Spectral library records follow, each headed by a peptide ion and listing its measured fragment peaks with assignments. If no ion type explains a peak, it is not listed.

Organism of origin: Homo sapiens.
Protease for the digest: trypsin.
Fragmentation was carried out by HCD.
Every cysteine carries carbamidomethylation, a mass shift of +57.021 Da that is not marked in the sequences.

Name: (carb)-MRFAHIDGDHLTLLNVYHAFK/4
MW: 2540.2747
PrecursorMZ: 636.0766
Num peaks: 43
209.104 11 int(AH)
294.181 16 y2
301.129 12 int(YH)
343.663 37 b5(2+)
365.219 23 y3
372.167 15 int(YHA)
400.201 9 int(VYH)
408.518 23 b10(3+)
446.213 12 b11(3+)
457.718 10 b7(2+)
479.895 60 b12(3+)
502.277 36 y4
517.590 11 b13(3+)
517.924 16 b13(3+) isotope
543.743 32 b9(2+)
549.261 37 b4
593.296 9 b15(3+)
593.632 12 b15(3+) isotope
603.264 9 b10-H2O(2+)
603.758 9 b10-NH3(2+)
612.273 100 b10(2+)
631.821 9 p-NH3(4+)
632.075 8 p-NH3(4+) isotope
665.342 58 y5
668.814 19 b11(2+)
686.319 49 b5
710.333 47 b12-H2O(2+)
719.337 25 b12(2+)
764.411 30 y6
766.874 18 b13-H2O(2+)
775.882 20 b13(2+)
832.415 9 b14(2+)
832.924 15 b14(2+) isotope
861.429 12 y7-NH3
878.453 86 y7
889.439 33 b15(2+)
914.428 24 b7
938.978 10 b16(2+)
939.476 13 b16(2+) isotope
991.538 50 y8
1086.476 43 b9
1104.621 27 y9
1205.673 26 y10
ID confidence: 0.99

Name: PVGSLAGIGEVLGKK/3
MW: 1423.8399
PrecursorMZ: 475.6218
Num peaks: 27
102.055 23 imm E
129.103 40 y1-H2O
130.087 7 y1-NH3
147.113 16 y1
169.134 59 a2
197.129 21 b2
240.134 16 int(GSL-H2O)
254.150 8 b3
258.145 10 int(GSL)
286.140 9 int(GEV)
329.183 7 int(GSLA)
332.229 23 y3
341.182 8 b4
365.727 20 y7(2+)
445.314 26 y4
450.779 8 y9(2+)
454.266 14 b5
544.383 21 y5
554.331 9 a7
564.315 27 b7-H2O
582.326 35 b7
614.867 30 y13(2+)
673.425 12 y6
730.446 100 y7
843.533 8 y8
900.551 25 y9
971.589 8 y10
ID confidence: 0.99

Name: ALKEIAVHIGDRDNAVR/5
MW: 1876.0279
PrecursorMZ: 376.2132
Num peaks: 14
102.055 15 imm E
110.072 100 imm H
157.134 28 a2
158.092 13 y1-NH3
175.119 69 y1
365.701 12 y6(2+)
384.867 57 y10(3+)
417.890 11 y11(3+)
441.569 17 y12(3+)
451.726 61 y8(2+)
459.269 14 y4
508.267 68 y9(2+)
576.797 43 y10(2+)
661.849 28 y12(2+)
ID confidence: 0.99

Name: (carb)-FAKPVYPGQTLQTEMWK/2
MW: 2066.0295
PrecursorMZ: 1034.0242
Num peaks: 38
120.081 2 imm F
129.102 100 y1-H2O
130.086 2 y1-NH3
147.113 5 y1
159.092 6 imm W
163.087 2 a1
169.134 5 int(PV-CO)
191.082 11 b1
197.129 12 int(PV)
200.139 24 int(AK)
262.118 5 b2
283.139 2 int(PGQ)
316.165 1 y2-NH3
325.223 1 int(KPV)
333.192 6 y2
360.191 11 int(PVY)
373.190 1 b3-NH3
390.215 1 b3
464.233 2 y3
488.288 4 int(KPVY)
586.338 1 b5
625.326 4 int(PGQTLQ)
694.322 4 y5
741.357 4 y12(2+)
822.382 4 y6
839.415 2 y14(2+)
839.913 2 y14(2+) isotope
903.472 2 b8
935.451 2 y7
1036.516 2 y8
1164.556 1 y9
1221.586 4 y10
1300.618 1 y11-H2O
1301.632 2 y11-NH3
1318.648 36 y11
1481.707 9 y12
1660.818 2 y14-NH3
1677.828 28 y14
ID confidence: 0.99

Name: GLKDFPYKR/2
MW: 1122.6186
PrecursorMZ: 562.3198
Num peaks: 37
120.082 2 imm F
143.119 20 a2
158.093 3 y1-NH3
171.114 5 b2
175.120 42 y1
199.109 3 b4-NH3(2+)
233.129 4 int(PY-CO)
235.108 4 int(DF-CO)
242.188 2 int(LK)
244.130 10 int(KD)
261.125 4 int(PY)
263.104 3 int(DF)
264.171 2 int(YK-CO)
281.198 7 b3-H2O
286.188 4 y2-NH3
292.165 2 int(YK)
299.210 3 b3
303.215 3 y2
355.704 3 y5(2+)
357.215 2 int(LKD)
389.220 7 int(PYK)
391.199 12 int(KDF)
396.226 9 b4-H2O
414.237 19 b4
466.279 4 y3
468.754 5 y7-NH3(2+)
477.266 15 y7(2+)
536.291 3 int(FPYK)
543.293 3 b5-H2O
546.305 11 y4-NH3
553.316 2 p-H2O(2+)
693.379 7 y5-NH3
710.401 100 y5
807.421 2 y6-H2O
808.405 4 y6-NH3
825.429 65 y6
953.523 12 y7
ID confidence: 0.99

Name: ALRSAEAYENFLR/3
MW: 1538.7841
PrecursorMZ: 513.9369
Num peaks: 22
120.081 19 imm F
136.076 100 imm Y
157.134 32 a2
175.119 21 y1
185.129 8 b2
265.118 5 int(YE-CO)
288.203 10 y2
293.112 5 int(YE)
435.272 13 y3
499.298 7 b5
532.293 6 y4-NH3
549.315 41 y4
600.346 9 a6
628.342 45 b6
660.346 14 y5-H2O
671.383 13 a7
678.357 46 y5
699.379 62 b7
834.450 7 a8
841.425 17 y6
862.440 15 b8
991.481 4 b9
ID confidence: 0.99